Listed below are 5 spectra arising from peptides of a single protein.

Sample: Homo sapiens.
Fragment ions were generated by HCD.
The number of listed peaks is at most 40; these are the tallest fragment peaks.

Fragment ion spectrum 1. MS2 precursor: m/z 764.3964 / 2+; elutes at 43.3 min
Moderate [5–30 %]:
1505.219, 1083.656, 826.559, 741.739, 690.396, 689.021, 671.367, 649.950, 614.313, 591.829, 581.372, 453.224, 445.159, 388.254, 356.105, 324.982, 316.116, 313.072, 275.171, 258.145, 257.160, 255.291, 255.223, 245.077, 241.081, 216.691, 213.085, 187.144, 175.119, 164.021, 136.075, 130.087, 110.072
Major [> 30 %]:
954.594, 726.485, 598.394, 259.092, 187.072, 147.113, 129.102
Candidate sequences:
1) ADEEEEVKPILQK [very high]
Peaks accounted for:
- y1-H2O, 129.102
- y1-NH3, 130.087
- y1, 147.113
- b2, 187.072
- internal EE-H2O, 241.081
- internal DE, 245.077
- y2-H2O, 257.160
- y2-NH3, 258.145
- internal EE, 259.092
- y2, 275.171
- b3, 316.116
- y3, 388.254
- b4, 445.159
- y5-NH3, 581.372
- y5, 598.394
- y11++, 671.367
- y6, 726.485
- y8, 954.594
- y9, 1083.656

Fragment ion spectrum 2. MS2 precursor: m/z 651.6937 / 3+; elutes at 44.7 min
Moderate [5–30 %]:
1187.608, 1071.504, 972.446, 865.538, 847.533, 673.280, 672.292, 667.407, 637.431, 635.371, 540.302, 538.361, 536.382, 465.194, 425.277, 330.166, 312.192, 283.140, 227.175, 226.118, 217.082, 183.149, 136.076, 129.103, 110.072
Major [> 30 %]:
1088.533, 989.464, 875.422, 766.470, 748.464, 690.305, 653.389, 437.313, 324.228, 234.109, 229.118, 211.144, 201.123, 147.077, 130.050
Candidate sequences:
1) VETPLLLVVNGKPQGSSSQ [very high]
Peaks accounted for:
- y1-NH3, 130.050
- y1, 147.077
- internal PL-CO, 183.149
- a2, 201.123
- internal PL, 211.144
- y2-NH3, 217.082
- internal PQ, 226.118
- internal LL, 227.175
- b2, 229.118
- y2, 234.109
- internal PQG, 283.140
- internal TPL, 312.192
- internal PLL, 324.228
- b3, 330.166
- internal TPLL, 425.277
- internal PLLL, 437.313
- y5, 465.194
- internal PLLLV, 536.382
- b5, 540.302
- b6-H2O, 635.371
- b6, 653.389
- y7-H2O, 672.292
- y7-NH3, 673.280
- y7, 690.305
- b7-H2O, 748.464
- b7, 766.470
- b8-H2O, 847.533
- b8, 865.538
- y9, 875.422
- y10-NH3, 972.446
- y10, 989.464
- y11-NH3, 1071.504
- y11, 1088.533
- y12, 1187.608

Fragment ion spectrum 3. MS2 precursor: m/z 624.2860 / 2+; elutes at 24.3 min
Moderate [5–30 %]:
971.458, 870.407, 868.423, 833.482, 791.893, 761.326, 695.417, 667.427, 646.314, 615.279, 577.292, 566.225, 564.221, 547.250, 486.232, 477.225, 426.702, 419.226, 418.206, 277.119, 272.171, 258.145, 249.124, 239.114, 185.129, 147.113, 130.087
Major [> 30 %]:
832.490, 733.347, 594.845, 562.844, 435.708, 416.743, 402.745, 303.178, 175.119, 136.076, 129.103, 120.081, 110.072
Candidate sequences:
1) FETHSVEDAGR [very high]
Peaks accounted for:
- immonium H, 110.072
- immonium F, 120.081
- y1, 175.119
- internal TH, 239.114
- a2, 249.124
- b2, 277.119
- y3, 303.178
- y4, 418.206
- y8-H2O++, 426.702
- y8++, 435.708
- y9-H2O++, 477.225
- y9++, 486.232
- y5, 547.250
- precursor-H2O++, 615.279
- y6, 646.314
- y7, 733.347
- y8, 870.407
- y9, 971.458

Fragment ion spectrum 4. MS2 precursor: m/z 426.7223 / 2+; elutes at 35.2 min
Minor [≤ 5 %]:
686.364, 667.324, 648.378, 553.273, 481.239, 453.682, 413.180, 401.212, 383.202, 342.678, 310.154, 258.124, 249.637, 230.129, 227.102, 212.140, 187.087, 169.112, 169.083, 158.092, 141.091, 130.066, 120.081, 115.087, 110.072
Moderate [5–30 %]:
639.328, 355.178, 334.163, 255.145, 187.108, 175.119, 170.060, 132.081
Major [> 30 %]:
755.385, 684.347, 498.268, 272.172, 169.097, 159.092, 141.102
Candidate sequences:
1) PAWPEPR [very high]
Peaks accounted for:
- a2, 141.102
- y1-NH3, 158.092
- immonium W, 159.092
- b2, 169.097
- y1, 175.119
- internal PE, 227.102
- internal AW-CO, 230.129
- y4++, 249.637
- y2-NH3, 255.145
- internal AW, 258.124
- y2, 272.172
- y5-NH3++, 334.163
- y5++, 342.678
- b3, 355.178
- y3-H2O, 383.202
- y3, 401.212
- internal WPE, 413.180
- y4-NH3, 481.239
- y4, 498.268
- y5-NH3, 667.324
- y5, 684.347
- y6, 755.385

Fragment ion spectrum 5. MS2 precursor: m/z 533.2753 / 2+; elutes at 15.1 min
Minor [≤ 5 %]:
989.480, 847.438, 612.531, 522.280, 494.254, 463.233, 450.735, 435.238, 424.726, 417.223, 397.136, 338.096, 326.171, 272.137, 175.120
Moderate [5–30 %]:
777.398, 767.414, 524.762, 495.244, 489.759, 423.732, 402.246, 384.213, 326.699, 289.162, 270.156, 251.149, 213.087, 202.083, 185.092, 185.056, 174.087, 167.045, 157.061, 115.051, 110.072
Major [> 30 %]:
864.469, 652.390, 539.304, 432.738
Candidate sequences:
1) SNPDLHLNR [very high]
Peaks accounted for:
- immonium H, 110.072
- a2, 174.087
- y1, 175.120
- b2-NH3, 185.056
- internal PD-CO, 185.092
- b2, 202.083
- internal PD, 213.087
- internal LH, 251.149
- y4++, 270.156
- y2-NH3, 272.137
- y2, 289.162
- internal PDL, 326.171
- y5++, 326.699
- y6++, 384.213
- b4-NH3, 397.136
- y3, 402.246
- y7-H2O++, 423.732
- y7++, 432.738
- internal PDLH, 463.233
- y8++, 489.759
- y4-NH3, 522.280
- precursor-NH3++, 524.762
- y4, 539.304
- y5, 652.390
- y6, 767.414
- y7-NH3, 847.438
- y7, 864.469

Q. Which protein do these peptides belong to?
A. Tetratricopeptide repeat protein 5 (TTC5, Q8N0Z6).

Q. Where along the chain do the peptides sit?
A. ADEEEEVKPILQK (3-15), FETHSVEDAGR (31-41), SNPDLHLNR (222-230), PAWPEPR (255-261), VETPLLLVVNGKPQGSSSQ (410-428).

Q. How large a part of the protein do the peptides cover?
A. The coverage comes to 59 of 440 residues, or 13%.